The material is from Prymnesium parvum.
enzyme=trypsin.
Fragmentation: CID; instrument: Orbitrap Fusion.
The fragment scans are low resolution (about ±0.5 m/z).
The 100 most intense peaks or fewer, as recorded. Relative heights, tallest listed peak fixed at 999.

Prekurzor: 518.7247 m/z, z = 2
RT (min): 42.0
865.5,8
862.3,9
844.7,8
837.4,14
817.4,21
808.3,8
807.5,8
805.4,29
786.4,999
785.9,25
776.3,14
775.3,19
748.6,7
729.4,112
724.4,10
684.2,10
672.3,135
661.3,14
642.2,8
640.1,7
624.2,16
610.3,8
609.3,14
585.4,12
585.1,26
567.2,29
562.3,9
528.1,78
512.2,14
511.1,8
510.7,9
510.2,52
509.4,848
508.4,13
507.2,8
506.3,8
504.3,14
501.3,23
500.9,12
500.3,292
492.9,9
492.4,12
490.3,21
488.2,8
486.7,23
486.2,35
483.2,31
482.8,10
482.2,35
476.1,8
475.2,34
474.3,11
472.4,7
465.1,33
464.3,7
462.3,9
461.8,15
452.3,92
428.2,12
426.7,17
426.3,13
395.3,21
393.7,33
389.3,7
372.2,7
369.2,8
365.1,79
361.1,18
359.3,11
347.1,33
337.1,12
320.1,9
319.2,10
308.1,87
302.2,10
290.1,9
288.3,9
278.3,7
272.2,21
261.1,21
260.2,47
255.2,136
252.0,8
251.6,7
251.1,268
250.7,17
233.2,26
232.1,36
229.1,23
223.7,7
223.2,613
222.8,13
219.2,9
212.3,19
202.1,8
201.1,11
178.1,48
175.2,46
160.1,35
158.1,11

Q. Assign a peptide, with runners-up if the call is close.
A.
* SYGGYGGYGR - confident, 99%

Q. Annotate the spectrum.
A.
* 175.2 = y1
* 223.2 = a2
* 232.1 = y2
* 251.1 = b2
* 255.2 = y5++
* 308.1 = b3
* 347.1 = b4-H2O
* 393.7 = y8++
* 395.3 = y3
* 452.3 = y4
* 475.2 = y9++
* 500.3 = a5
* 509.4 = y5
* 528.1 = b5
* 567.2 = b6-H2O
* 672.3 = y6
* 729.4 = y7
* 786.4 = y8
* 805.4 = b8

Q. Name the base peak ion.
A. At m/z 786.4: y8, corresponding to the last 8 residues (GGYGGYGR), charge 1+.